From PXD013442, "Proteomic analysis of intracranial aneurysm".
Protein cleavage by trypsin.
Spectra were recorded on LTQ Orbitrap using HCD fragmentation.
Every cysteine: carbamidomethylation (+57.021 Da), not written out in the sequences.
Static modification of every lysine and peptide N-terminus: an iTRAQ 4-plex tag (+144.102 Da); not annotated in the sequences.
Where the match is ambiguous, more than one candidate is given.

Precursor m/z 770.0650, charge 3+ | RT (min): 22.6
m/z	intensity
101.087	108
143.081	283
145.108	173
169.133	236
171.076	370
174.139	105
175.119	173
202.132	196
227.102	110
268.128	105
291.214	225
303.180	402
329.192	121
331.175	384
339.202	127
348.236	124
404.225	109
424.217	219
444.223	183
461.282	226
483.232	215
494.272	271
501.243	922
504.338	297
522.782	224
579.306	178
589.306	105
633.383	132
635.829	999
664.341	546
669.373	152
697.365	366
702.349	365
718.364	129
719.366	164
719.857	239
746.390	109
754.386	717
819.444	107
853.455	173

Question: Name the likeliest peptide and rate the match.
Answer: GEP(ox)GPVGVQGP(ox)P(ox)GPAGEEGKR - fairly confident

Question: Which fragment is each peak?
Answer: {"internal P(ox)G-CO": 143.08, "cleaved tag": 145.11, "internal P(ox)G": 171.08, "a1": 174.14, "y1": 175.12, "b1": 202.13, "internal P(ox)P(ox)": 227.10, "internal P(ox)GP": 268.13, "a2": 303.18, "b2": 331.18, "internal P(ox)GPVG": 424.22, "b3": 444.22, "b4-H2O": 483.23, "y8^2": 494.27, "b4": 501.24, "y3": 504.34, "y9^2": 522.78, "y10^2": 579.31, "y4": 633.38, "y11^2": 635.83, "y12^2": 664.34, "a6": 669.37, "b6": 697.37, "y13-H2O^2": 719.37, "y13-NH3^2": 719.86, "b7": 754.39, "y6": 819.44, "b8": 853.46}

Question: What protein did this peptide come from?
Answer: Collagen alpha-1(I) chain (COL1A1, P02452), residues 449 to 469.